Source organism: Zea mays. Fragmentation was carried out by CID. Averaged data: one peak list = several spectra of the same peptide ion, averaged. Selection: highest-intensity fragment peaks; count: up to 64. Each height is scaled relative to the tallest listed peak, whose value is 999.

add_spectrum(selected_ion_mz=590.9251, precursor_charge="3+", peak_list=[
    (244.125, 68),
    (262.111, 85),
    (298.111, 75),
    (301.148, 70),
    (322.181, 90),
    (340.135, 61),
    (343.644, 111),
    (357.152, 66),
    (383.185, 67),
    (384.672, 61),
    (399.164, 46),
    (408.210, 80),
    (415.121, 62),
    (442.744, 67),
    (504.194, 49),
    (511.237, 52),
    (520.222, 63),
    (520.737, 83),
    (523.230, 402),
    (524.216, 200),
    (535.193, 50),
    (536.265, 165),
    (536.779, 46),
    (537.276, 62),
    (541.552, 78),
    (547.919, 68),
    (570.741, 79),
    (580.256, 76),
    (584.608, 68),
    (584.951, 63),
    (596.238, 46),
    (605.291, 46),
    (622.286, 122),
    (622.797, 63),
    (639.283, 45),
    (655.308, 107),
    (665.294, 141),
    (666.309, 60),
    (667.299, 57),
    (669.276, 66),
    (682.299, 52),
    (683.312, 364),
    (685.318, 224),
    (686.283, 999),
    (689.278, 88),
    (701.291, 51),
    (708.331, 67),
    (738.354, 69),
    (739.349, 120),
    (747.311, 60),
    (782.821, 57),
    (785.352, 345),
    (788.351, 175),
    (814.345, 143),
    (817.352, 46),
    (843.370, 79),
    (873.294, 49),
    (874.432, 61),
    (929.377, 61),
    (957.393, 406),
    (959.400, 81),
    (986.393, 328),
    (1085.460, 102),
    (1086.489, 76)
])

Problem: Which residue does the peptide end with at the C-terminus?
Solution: Arginine, symbol R.

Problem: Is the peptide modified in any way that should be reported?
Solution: Yes, the following: deamidation on N8 and carbamidomethylation on C12.

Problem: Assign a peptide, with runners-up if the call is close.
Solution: IHAMTEMN[Deamidated]GVYC[Carbamidomethyl]STR [99%]

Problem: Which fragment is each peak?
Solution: 523.230 is y4 | 262.111 is y4++ | 686.283 is y5 | 343.644 is y5++ | 785.352 is y6 | 957.393 is y8 | 322.181 is b3 | 683.312 is b6 | 814.345 is b7 | 929.377 is b8 | 986.393 is b9 | 1085.460 is b10 | 384.672 is y6-NH3++ | 536.265 is b5-H2O | 665.294 is b6-H2O | 655.308 is a6 | 340.135 is internal HAM | 537.276 is b5-H2O isotope | 666.309 is b6-H2O isotope